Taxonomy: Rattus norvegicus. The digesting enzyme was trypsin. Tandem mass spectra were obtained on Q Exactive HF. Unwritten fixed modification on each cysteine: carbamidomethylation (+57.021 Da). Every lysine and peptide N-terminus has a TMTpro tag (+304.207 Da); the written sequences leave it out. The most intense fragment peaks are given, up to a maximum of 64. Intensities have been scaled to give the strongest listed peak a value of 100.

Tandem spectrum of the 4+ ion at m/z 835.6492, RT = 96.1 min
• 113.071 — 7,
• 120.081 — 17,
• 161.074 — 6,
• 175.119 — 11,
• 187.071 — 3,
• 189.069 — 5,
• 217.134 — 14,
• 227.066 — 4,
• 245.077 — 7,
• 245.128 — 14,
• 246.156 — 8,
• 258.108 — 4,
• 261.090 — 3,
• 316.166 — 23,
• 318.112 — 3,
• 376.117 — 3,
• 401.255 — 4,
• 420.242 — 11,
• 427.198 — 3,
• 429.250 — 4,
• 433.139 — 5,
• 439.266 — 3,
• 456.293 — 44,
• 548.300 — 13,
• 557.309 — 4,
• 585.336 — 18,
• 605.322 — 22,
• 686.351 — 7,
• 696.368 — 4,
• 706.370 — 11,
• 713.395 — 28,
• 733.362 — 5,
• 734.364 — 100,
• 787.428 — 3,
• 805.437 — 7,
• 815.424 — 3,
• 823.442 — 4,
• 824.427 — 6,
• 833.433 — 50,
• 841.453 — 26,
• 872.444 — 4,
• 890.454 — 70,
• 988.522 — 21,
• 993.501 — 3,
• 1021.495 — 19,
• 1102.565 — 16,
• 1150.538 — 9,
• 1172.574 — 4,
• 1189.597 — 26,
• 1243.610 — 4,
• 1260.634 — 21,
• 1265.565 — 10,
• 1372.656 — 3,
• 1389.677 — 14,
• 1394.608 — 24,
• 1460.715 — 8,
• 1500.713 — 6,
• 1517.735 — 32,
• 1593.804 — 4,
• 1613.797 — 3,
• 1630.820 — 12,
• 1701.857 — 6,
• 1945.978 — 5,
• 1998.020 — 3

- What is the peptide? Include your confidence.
  #1 DQGEVGMEDEPFALGAEASNFQQEPIAR - 0.99

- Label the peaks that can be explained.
  734.364  b4
890.454  b6
833.433  b5
456.293  y4
1517.735  y14
713.395  y6
841.453  y7
1189.597  y10
1394.608  b10
316.166  int. PFA
605.322  b3
1260.634  y11
988.522  y8
1021.495  b7
585.336  y5
120.081  imm F
1102.565  y9
1389.677  y12
217.134  int. PF-CO
245.128  int. PF
548.300  b2
1630.820  y15
420.242  b1
706.370  a4
175.119  y1
1265.565  b9
1150.538  b8
1460.715  y13
246.156  y2
245.077  int. ED
805.437  a5
161.074  int. GM-CO
824.427  y7-NH3
1500.713  y14-NH3
1701.857  y16
189.069  int. GM
433.139  int. GMED
1945.978  y18
429.250  int. PFAL
1172.574  y10-NH3
872.444  b6-H2O
696.368  y6-NH3
823.442  y7-H2O
227.066  int. ED-H2O
258.108  int. QE
1243.610  y11-NH3
557.309  int. PFALGA
439.266  y4-NH3
187.071  int. GE
993.501  a7
1613.797  y15-NH3
815.424  b5-H2O
261.090  int. ME
1372.656  y12-NH3
376.117  int. MED
318.112  int. GME

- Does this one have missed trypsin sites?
  It has none.

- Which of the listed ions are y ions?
  y1, y2, y4, y5, y6, y7, y8, y9, y10, y11, y12, y13, y14, y15, y16 and y18.